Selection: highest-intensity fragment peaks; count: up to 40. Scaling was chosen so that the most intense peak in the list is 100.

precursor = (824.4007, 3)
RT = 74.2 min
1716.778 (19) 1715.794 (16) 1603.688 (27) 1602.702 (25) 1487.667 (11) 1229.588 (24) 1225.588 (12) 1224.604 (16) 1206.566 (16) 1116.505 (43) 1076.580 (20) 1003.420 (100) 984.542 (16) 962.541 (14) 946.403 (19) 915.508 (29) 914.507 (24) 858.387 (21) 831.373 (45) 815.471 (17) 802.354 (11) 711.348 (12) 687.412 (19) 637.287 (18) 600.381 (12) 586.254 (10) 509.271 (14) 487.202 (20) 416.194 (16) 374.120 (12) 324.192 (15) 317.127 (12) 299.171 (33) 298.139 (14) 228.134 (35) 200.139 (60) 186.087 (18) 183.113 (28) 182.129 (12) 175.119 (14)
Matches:
#1 QVLGQMVIDEELLGDGHSYS(+27.99)PR | weak
#2 QVLGQMVIDEELLGDGHS(+27.99)YSPR | weak
Protein: Proteasome subunit beta type-4 (PSMB4, P28070); Position in protein: 110-131; Neutral mass: 2470.180 Da
Ions assigned under the best match: y(9) at 1003.420; a(2) at 200.139; y(7) at 831.373; y(10) at 1116.505; b(2) at 228.134; LGQ internal at 299.171; y(14) at 1602.702; y(11) at 1229.588; IDEE internal at 487.202; y(8) at 946.403; GQ internal at 186.087; y(5) at 637.287; y(7)²⁺ at 416.194; y(15) at 1715.794; b(3)-NH3 at 324.192; b(5)-NH3 at 509.271; y(1) at 175.119; DEE internal at 374.120; GQM internal at 317.127; y(13) at 1487.667

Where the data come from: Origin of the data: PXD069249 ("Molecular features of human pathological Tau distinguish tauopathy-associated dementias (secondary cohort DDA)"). The specimen is from Homo sapiens. Conditions of this sample: material: brain tissue, Brodmann area 39; extract: sarkosyl-insoluble fraction; clinical group: progressive supranuclear palsy. Proteolysis: trypsin. Mass spectrometer: Q Exactive HF. Fragmentation method: HCD.